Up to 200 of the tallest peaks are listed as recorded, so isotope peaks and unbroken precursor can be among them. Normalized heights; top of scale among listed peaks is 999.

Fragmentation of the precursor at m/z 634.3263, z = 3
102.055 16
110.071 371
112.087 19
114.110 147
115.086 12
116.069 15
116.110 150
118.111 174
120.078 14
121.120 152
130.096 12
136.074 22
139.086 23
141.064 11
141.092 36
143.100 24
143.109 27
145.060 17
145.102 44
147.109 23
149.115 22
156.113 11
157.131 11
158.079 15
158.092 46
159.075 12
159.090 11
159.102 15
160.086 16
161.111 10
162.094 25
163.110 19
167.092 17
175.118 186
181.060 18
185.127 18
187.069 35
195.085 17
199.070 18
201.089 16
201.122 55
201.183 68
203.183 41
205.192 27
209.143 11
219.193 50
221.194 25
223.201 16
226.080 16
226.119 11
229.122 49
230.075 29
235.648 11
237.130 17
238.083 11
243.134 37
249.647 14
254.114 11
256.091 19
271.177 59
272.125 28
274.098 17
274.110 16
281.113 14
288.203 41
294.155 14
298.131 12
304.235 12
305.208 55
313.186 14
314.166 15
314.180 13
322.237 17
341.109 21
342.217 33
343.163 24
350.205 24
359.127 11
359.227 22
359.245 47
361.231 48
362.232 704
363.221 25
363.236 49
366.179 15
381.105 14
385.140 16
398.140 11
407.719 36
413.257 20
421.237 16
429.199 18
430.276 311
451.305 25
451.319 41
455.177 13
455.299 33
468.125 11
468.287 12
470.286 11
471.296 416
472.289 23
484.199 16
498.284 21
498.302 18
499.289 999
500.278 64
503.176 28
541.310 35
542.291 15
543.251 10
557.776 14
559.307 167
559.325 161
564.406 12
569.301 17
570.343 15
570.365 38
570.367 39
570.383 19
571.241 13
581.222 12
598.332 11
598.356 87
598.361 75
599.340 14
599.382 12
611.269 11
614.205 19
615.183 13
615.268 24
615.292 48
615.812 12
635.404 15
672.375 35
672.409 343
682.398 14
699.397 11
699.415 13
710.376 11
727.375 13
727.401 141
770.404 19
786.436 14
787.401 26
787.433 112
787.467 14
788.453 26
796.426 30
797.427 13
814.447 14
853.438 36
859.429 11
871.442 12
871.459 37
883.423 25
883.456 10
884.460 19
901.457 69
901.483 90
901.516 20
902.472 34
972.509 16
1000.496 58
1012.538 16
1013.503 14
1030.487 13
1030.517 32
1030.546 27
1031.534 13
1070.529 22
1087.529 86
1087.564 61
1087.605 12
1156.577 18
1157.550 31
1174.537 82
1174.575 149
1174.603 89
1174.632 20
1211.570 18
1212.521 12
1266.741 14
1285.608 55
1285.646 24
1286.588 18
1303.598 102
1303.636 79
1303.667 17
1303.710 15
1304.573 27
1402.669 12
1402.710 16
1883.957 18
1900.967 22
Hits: {"[+304.2054]-GHVESGENDLEAALR": 0.99}
Modifications: an iTRAQ 8-plex tag on the N-terminus
Chemical formula: C72[13C]7H129N24[15N]O29
Error: -1.2 ppm
Matched intensity: 67%
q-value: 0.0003
Measured neutral mass: 1899.957 Da
Order not shown by the fragments: none
Annotated peaks: {"499.289": "b2", "362.232": "b1", "471.296": "a2", "110.071": "Imm-H", "672.409": "y6", "430.276": "y4", "175.118": "y1", "118.111": "reporter", "559.325": "y5", "121.120": "reporter", "116.110": "reporter", "1174.575": "y11", "114.110": "reporter", "727.401": "b4", "787.433": "y7", "1303.598": "y12", "901.483": "y8", "1087.529": "y10", "598.361": "b3", "271.177": "y2-NH3", "1000.496": "b7", "1285.608": "y12-H2O", "363.236": "b1 M+1", "615.292": "b9++", "359.245": "y3", "158.092": "y1-NH3", "288.203": "y2", "570.367": "a3", "243.134": "int. LE", "871.459": "b6", "407.719": "b5++", "853.438": "b6-H2O", "187.069": "int. GE", "541.310": "y5-H2O", "342.217": "y3-NH3", "1030.517": "y9", "1157.550": "y11-NH3", "796.426": "b5-H2O", "230.075": "int. ND", "272.125": "int. EAA", "343.163": "int. NDL", "1070.529": "y10-NH3", "1900.967": "p", "413.257": "y4-NH3", "884.460": "y8-NH3", "770.404": "y7-NH3", "112.087": "Imm-R-NH3", "185.127": "int. AL", "429.199": "int. DLEA", "1156.577": "y11-H2O", "1211.570": "b9-H2O", "1286.588": "y12-NH3", "145.060": "int. SG", "201.089": "int. EA", "972.509": "a7", "102.055": "Imm-E", "542.291": "y5-NH3", "366.179": "int. HVE", "814.447": "b5", "1013.503": "y9-NH3", "786.436": "a5", "557.776": "b8++", "797.427": "b5-H2O M+1", "159.075": "int. GE-CO", "1212.521": "b9-NH3", "1402.669": "y13", "254.114": "int. EAA-H2O", "883.456": "y8-H2O"}

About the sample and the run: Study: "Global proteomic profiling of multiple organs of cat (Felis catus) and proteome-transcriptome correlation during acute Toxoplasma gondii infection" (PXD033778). In terms of species, the sample is from Felis catus. Conditions of this sample: time: 7 days post-infection. Enzyme: trypsin. The mass spectrometer used for acquisition was TripleTOF 5600.